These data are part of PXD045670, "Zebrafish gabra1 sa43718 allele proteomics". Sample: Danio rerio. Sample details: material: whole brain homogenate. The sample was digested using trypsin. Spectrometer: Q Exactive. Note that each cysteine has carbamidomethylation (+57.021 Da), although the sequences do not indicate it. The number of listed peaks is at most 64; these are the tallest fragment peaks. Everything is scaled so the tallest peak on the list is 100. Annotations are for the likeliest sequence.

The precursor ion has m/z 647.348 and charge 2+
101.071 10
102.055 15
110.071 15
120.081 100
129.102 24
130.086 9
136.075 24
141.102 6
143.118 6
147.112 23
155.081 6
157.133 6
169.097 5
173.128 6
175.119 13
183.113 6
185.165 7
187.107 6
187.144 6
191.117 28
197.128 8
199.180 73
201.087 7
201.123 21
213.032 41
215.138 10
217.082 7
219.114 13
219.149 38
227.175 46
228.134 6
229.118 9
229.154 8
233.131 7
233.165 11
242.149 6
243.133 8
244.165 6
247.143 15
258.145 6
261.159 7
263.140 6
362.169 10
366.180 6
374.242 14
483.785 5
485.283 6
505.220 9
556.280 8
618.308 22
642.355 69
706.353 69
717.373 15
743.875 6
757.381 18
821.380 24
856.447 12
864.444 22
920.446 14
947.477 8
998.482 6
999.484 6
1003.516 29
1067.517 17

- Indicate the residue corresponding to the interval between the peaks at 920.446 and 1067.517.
  It works out to 147.071, which fits phenylalanine (F) (residue mass 147.068).

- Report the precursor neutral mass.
  (m/z − 1.00728) × 2 = 1292.681 Da.

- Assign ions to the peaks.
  [(175.119, "y1"), (706.353, "y6"), (821.380, "y7"), (920.446, "y8"), (1067.517, "y9"), (227.175, "b2"), (374.242, "b3"), (642.355, "y6-CH4SO"), (757.381, "y7-CH4SO"), (856.447, "y8-CH4SO"), (1003.516, "y9-CH4SO"), (199.180, "a2"), (362.169, "internal FVD"), (120.081, "imm(F)")]

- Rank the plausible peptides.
  IIFVDPSM(ox)TVR - 0.99